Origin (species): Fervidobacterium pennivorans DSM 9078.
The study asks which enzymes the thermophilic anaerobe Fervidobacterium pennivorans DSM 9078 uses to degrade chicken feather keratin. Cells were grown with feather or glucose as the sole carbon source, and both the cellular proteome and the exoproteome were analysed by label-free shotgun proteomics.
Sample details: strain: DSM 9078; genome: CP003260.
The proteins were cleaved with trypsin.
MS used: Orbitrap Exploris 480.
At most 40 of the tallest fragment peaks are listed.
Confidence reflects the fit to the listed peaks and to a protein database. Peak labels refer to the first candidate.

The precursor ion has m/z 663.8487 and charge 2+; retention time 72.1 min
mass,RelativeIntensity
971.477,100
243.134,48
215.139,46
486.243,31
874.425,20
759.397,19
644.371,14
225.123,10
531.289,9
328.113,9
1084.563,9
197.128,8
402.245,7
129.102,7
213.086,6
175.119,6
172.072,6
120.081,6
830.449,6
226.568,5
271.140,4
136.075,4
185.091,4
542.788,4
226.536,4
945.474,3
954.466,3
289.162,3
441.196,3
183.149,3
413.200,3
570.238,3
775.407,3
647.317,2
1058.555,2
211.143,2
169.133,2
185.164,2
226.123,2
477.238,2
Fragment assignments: 175.119 -> y1, 183.149 -> int LP-CO, 185.091 -> int PD-CO, 211.143 -> int LP, 213.086 -> int PD, 215.139 -> a2, 225.123 -> b2-H2O, 243.134 -> b2, 289.162 -> y2, 328.113 -> int PDD, 402.245 -> y3, 441.196 -> int LPDD, 477.238 -> y8-H2O^2, 486.243 -> y8^2, 531.289 -> y4, 542.788 -> y9^2, 570.238 -> int PDDIE, 644.371 -> y5, 759.397 -> y6, 874.425 -> y7, 971.477 -> y8, 1084.563 -> y9
Peptide: ELLPDDIELNR [0.99]
Mods: none
Calculated mass: 1325.6827 Da
Error: +0.1 ppm
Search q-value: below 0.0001
Protein's organism: Fervidobacterium pennivorans